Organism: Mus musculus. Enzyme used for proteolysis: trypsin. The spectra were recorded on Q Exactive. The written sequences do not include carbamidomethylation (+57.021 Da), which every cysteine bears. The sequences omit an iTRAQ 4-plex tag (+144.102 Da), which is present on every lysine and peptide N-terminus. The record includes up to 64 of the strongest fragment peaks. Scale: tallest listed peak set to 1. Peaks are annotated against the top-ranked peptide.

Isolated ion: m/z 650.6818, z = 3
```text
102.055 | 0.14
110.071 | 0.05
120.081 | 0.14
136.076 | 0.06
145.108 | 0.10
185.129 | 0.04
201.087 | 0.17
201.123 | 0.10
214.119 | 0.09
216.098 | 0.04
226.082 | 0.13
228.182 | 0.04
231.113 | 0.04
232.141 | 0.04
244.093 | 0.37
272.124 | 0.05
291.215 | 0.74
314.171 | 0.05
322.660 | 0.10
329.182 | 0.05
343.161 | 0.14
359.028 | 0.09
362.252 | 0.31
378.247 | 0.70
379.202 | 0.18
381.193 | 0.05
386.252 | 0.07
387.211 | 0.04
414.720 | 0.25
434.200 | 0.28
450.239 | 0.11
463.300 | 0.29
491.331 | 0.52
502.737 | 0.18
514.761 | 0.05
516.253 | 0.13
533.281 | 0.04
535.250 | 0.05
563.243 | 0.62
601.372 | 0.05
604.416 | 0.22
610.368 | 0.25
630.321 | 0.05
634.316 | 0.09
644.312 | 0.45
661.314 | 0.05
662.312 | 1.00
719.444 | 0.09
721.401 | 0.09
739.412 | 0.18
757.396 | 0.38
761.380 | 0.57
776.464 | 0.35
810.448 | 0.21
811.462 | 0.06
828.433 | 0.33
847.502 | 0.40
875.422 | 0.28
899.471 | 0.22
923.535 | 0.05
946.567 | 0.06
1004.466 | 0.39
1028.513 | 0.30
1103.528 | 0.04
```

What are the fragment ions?
291.215  y1
378.247  y2
491.331  y3
604.416  y4
719.444  y5
776.464  y6
847.502  y7
946.567  y8
232.141  b1
434.200  b3
563.243  b4
662.312  b5
761.380  b6
875.422  b7
1004.466  b8
1103.528  b9
535.250  a4
634.316  a5
201.123  int. LS
214.119  int. VN
216.098  int. NE-CO
226.082  int. NE-H2O
244.093  int. NE
343.161  int. VNE
102.055  imm E
145.108  tag ion

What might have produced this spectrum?
SSDEVVNEVAGDILSK 0.99

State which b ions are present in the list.
b1, b3, b4, b5, b6, b7, b8 and b9.

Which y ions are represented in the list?
y1, y2, y3, y4, y5, y6, y7 and y8.

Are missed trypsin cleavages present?
No.

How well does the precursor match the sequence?
The computed m/z is 650.6805; the error is therefore +2.0 ppm.